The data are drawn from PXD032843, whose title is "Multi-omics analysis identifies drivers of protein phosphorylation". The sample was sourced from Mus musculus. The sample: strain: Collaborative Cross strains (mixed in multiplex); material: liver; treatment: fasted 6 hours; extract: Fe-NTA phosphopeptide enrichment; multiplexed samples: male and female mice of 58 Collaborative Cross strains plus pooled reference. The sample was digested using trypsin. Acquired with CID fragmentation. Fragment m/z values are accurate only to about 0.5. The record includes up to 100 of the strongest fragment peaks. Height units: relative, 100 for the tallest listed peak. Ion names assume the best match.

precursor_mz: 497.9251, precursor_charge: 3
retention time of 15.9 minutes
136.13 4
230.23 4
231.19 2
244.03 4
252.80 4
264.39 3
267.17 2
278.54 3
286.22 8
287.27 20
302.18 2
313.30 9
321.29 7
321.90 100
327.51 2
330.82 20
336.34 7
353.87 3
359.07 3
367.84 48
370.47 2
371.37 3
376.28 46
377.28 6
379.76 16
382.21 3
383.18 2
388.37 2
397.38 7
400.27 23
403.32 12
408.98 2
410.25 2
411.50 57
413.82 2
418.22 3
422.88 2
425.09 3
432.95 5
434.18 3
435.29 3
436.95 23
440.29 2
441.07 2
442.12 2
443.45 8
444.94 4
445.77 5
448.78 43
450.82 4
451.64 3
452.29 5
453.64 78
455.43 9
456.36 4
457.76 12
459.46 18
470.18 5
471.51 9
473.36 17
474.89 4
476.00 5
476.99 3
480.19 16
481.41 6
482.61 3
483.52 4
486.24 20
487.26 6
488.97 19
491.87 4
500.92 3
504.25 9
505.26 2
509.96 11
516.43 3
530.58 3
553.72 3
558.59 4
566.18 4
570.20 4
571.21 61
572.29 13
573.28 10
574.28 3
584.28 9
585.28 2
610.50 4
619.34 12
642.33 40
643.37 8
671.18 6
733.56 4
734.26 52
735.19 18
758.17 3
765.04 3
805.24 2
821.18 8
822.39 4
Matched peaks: b4 2+ 286.22 | y3-H3PO4 2+ 287.27 | y4-H3PO4 2+ 330.82 | b5 2+ 367.84 | y1 376.28 | y1 isotope 377.28 | y4 2+ 379.76 | b6 2+ 411.50 | y2 504.25 | y2 isotope 505.26 | b8-H3PO4 2+ 509.96 | b4 571.21 | b4 isotope 572.29 | y3 671.18 | b5 734.26 | b5 isotope 735.19 | y4 758.17
Call: [+229.1629]-AAAQYSS[+79.9663]QK[+229.1629], near certain, 98%
PTMs: a TMT 6/10/11-plex tag on the N-terminus, phosphorylation on S7 and a TMT 6/10/11-plex tag on K9
Chemical formula: C56[13C]8H105N14[15N]2O22P
Precursor error: -0.1 ppm
Matched intensity: 36%
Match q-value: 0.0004
From protein: Plakophilin-2 (Pkp2, Q9CQ73)
Residues: 126-134
Protein's organism: Mus musculus